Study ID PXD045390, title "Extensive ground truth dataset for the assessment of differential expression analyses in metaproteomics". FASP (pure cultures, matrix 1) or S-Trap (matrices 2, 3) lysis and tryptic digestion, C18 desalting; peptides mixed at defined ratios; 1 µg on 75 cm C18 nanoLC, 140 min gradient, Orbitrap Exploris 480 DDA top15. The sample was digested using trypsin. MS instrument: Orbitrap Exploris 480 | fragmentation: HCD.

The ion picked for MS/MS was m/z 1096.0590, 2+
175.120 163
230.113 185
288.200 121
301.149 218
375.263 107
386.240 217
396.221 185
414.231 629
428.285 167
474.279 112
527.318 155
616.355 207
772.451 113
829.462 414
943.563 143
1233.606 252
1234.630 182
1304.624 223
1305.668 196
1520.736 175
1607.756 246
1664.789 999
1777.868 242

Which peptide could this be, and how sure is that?
- TGALAIGSSEAC[Carbamidomethyl]MLGGVAAWLR	almost certain, 98%

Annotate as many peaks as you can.
175.12 [y1], 230.11 [b3], 288.20 [y2], 386.24 [a5], 396.22 [b5-H2O], 414.23 [b5], 474.28 [y3], 527.32 [b6], 616.36 [y5], 772.45 [y7], 829.46 [y8], 1233.61 [y11], 1520.74 [y14], 1607.76 [y15], 1664.79 [y16], 1777.87 [y17]

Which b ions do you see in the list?
b3, b5 and b6.

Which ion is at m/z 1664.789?
The signal at m/z 1664.789 is annotated y16: the last 16 residues (GSSEACMLGGVAAWLR), charge 1+.

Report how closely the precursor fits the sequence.
Compared with the calculated m/z (1096.0535), the error amounts to +5.0 ppm.